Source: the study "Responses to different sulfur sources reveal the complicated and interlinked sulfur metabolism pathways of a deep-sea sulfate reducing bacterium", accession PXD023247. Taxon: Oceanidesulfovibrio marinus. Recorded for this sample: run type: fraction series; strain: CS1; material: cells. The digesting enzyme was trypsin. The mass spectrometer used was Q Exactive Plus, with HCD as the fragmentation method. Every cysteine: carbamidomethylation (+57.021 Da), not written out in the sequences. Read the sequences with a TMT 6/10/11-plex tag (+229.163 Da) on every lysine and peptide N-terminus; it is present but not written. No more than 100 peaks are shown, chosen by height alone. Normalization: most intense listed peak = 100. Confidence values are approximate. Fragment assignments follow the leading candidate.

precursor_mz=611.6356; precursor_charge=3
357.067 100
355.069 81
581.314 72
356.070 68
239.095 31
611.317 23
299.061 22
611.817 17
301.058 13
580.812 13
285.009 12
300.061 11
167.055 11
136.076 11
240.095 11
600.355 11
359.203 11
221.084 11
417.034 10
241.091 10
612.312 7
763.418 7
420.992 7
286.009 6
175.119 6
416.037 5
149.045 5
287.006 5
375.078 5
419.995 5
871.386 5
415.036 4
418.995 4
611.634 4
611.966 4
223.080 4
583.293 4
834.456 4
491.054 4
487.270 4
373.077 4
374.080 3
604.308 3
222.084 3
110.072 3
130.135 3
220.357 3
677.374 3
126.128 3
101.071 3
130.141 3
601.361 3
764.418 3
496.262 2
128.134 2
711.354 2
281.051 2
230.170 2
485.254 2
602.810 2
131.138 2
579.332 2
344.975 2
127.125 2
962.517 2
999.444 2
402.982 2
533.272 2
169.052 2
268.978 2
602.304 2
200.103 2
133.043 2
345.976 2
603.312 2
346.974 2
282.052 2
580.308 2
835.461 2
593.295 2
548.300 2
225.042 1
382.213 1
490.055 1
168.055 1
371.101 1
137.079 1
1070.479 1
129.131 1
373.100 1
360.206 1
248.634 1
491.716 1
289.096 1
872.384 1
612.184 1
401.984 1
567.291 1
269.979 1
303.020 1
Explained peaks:
| m/z | ion |
|---|---|
| 101.071 | imm. Q |
| 110.072 | imm. H |
| 126.128 | tag reporter |
| 127.125 | tag reporter |
| 128.134 | tag reporter |
| 129.131 | tag reporter |
| 130.135 | tag reporter |
| 130.141 | tag reporter |
| 131.138 | tag reporter |
| 133.043 | imm. C(cam) |
| 136.076 | imm. Y |
| 137.079 | imm. Y+i |
| 175.119 | y1 |
| 230.170 | tag ion |
| 248.634 | y4(2+) |
| 359.203 | y3 |
| 360.206 | y3+i |
| 487.270 | b3 |
| 491.716 | y8-NH3(2+) |
| 496.262 | y4 |
| 583.293 | y5 |
| 600.355 | b4 |
| 601.361 | b4+i |
| 611.634 | p(3+) |
| 611.966 | p(3+)+i |
| 711.354 | y6 |
| 763.418 | b5 |
| 764.418 | b5+i |
| 834.456 | b6 |
| 835.461 | b6+i |
| 871.386 | y7 |
| 872.384 | y7+i |
| 962.517 | b7 |
| 999.444 | y8 |
| 1070.479 | y9 |
Suggested sequence: AGELYAQCQSHPSR [0.90]
Precursor mass error: +0.6 ppm | Explained intensity: 16% | Order taken from the database: A1-E3, P12-S13